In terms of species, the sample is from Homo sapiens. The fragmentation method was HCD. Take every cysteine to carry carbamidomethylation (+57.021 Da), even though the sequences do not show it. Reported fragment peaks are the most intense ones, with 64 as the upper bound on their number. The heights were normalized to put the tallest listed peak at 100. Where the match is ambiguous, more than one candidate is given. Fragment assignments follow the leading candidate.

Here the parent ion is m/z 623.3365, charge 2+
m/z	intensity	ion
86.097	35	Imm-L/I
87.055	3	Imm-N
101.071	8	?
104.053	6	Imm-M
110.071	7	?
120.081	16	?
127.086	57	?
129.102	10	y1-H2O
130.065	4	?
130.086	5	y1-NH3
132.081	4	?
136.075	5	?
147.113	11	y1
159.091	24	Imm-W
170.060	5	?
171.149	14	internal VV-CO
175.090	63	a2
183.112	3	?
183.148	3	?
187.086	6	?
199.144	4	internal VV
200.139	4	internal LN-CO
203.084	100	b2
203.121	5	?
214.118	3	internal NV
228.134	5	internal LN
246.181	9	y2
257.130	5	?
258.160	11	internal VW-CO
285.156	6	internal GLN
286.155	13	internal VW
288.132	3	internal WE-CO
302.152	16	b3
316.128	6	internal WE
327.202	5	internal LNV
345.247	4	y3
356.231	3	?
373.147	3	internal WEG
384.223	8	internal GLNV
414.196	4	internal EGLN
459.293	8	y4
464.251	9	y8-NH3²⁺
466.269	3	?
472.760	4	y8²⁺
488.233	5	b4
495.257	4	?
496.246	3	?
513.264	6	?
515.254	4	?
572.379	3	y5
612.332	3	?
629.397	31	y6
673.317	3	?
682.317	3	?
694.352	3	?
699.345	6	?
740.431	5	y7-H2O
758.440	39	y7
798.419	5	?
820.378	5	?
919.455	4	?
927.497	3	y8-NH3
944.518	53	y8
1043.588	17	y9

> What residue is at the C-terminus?
Lysine, written K.

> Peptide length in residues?
The peptide has 11 residues.

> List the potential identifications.
1. AMVWEGLNVVK	firm

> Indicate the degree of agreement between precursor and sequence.
Compared with the calculated m/z (623.3366), the error amounts to -0.2 ppm.

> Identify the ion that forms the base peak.
Peak m/z 203.084 -> b2: the first 2 residues (AM), charge 1+.